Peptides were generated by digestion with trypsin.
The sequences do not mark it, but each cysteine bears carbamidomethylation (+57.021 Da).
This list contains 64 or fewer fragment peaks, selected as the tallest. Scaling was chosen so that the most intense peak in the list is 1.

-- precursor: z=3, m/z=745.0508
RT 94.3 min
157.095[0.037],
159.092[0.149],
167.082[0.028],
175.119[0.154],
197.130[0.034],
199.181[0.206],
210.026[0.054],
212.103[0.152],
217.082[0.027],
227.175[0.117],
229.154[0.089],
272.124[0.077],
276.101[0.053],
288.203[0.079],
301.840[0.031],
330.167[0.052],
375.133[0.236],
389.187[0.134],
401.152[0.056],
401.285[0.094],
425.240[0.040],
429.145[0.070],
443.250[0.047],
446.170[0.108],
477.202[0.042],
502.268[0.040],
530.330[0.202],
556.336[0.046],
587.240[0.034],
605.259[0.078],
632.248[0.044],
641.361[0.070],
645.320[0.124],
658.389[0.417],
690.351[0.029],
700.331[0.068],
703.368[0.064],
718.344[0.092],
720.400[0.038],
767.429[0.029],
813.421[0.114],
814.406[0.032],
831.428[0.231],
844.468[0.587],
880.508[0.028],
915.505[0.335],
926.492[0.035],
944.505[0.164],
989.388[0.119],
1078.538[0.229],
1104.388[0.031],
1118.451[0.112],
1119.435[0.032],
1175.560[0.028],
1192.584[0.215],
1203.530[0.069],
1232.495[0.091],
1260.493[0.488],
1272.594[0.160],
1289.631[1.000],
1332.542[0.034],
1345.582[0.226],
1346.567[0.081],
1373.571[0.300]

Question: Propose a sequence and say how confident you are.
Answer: LLSELM(+15.99)QIPNM(+31.99)AWQEIIR
Certainty: 0.90
Could also be: -

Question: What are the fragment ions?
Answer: 159.092 is imm. W, 175.119 is y1, 199.181 is a2, 212.103 is internal PN, 217.082 is internal SE, 227.175 is b2, 276.101 is internal M(+15.99)Q, 288.203 is y2, 330.167 is internal LSE, 375.133 is internal PNM(+31.99), 389.187 is internal LM(+15.99)Q, 401.285 is y3, 425.240 is b4-H2O, 443.250 is b4, 446.170 is internal PNM(+31.99)A, 477.202 is internal SELM(+15.99), 502.268 is internal LM(+15.99)QI, 530.330 is y4, 556.336 is b5, 632.248 is internal PNM(+31.99)AW, 641.361 is y5-NH3, 645.320 is y10 2+, 658.389 is y5, 703.368 is b6, 767.429 is b7-CH4SO, 813.421 is b7-H2O, 814.406 is b7-NH3, 831.428 is b7, 844.468 is y6, 880.508 is b8-CH4SO, 915.505 is y7, 944.505 is b8, 1078.538 is y8, 1175.560 is y9-NH3, 1192.584 is y9, 1272.594 is y10-NH3, 1289.631 is y10

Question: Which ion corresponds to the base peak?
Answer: What appears at m/z 1289.631 is y10, namely the last 10 residues (PNMAWQEIIR), charge 1+.

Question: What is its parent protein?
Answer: Importin N-terminal domain-containing protein (SMACR_02502, A0A8S8ZG42), residues 651 to 668.

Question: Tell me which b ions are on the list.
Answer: b2, b4, b5, b6, b7 and b8.

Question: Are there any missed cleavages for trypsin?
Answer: No site was missed.